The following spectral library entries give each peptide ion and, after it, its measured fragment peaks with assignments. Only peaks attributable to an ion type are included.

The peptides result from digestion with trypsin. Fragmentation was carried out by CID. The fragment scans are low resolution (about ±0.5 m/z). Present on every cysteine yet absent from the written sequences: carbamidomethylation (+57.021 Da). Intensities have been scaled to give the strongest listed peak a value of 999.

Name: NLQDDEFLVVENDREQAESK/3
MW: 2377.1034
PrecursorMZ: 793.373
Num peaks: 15
603.45 43 y10++
652.81 96 y11++
699.80 754 b12-H2O++
702.53 99 y12++
715.37 23 b6
717.88 37 y18+++
832.69 125 y14++
897.27 94 y15++
954.71 158 y16++
999.55 27 b17-H2O++
1012.27 702 y17++
1058.57 26 y9-H2O
1059.65 17 y9-H2O 13C
1067.40 290 y18-H2O++ or y18-NH3++
1076.29 999 y18++ or y9
How sure: 0.99

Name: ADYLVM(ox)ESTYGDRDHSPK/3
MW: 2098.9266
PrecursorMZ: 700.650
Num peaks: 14
350.20 83 b3
445.13 28 b4-H2O
463.10 60 b4
464.19 20 b4 13C
468.22 51 y4
562.16 56 b5
563.26 22 b5 13C
761.07 130 y13-H2O++
770.06 737 y13++
810.59 171 y14-H2O++
819.58 999 y14++
876.16 399 y15++
957.68 195 y16++
1015.04 26 y17++
How sure: 0.99

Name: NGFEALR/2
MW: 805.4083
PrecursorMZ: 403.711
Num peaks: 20
120.15 70 imm F
158.11 22 y1-NH3
172.08 57 b2
175.15 163 y1
271.27 35 y2-NH3
318.32 88 y5++
319.24 336 b3
431.27 71 b4-NH3
448.17 69 b4
449.02 19 b4 13C
470.31 158 y4-H2O
488.35 999 y4
489.32 134 y4 13C
502.21 44 b5-NH3
615.33 35 b6-NH3
632.39 94 b6
635.44 257 y5
636.43 67 y5 13C
692.48 72 y6
693.53 18 y6 13C
How sure: 0.99

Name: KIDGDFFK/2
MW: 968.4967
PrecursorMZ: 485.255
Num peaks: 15
147.13 105 y1
225.18 69 b2-NH3
242.30 78 b2
294.26 98 y2
329.35 58 a3
357.34 64 b3
529.30 220 b5
530.29 73 b5 13C
613.31 263 y5
676.50 92 b6
728.41 999 y6
729.39 340 y6 13C
823.48 164 b7
841.46 931 y7
842.47 328 y7 13C
How sure: 0.99

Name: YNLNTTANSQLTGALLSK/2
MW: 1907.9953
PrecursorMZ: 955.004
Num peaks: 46
278.14 92 b2
347.31 185 y3
460.40 388 y4
588.39 474 y6
589.43 199 y6 13C
671.45 144 y7-H2O
672.39 213 y7-NH3
689.44 739 y7
690.42 373 y7 13C
707.30 92 b6
751.11 142 y15-H2O++
760.42 176 b7-H2O
761.41 214 b7-NH3
762.41 115 b7-NH3 13C
802.56 414 y8
803.54 221 y8 13C
816.73 298 y16++
873.49 93 y17++
875.43 155 b8-NH3
1017.65 703 y10
1018.67 385 y10 13C
1113.63 109 y11-H2O
1114.67 142 y11-NH3
1131.65 999 y11
1132.63 644 y11 13C
1185.72 161 y12-NH3
1202.70 991 y12
1203.71 709 y12 13C
1220.68 167 b11
1221.62 98 b11 13C
1303.80 764 y13
1304.75 599 y13 13C
1321.66 93 b12
1387.86 107 y14-NH3
1404.87 334 y14
1405.86 288 y14 13C
1432.74 133 b14-NH3
1449.71 92 b14
1501.87 147 y15-NH3
1518.83 325 y15
1519.83 263 y15 13C
1544.91 92 b15-H2O
1562.79 91 b15
1658.88 130 b16-NH3
1675.95 149 b16
1676.97 90 b16 13C
How sure: 0.99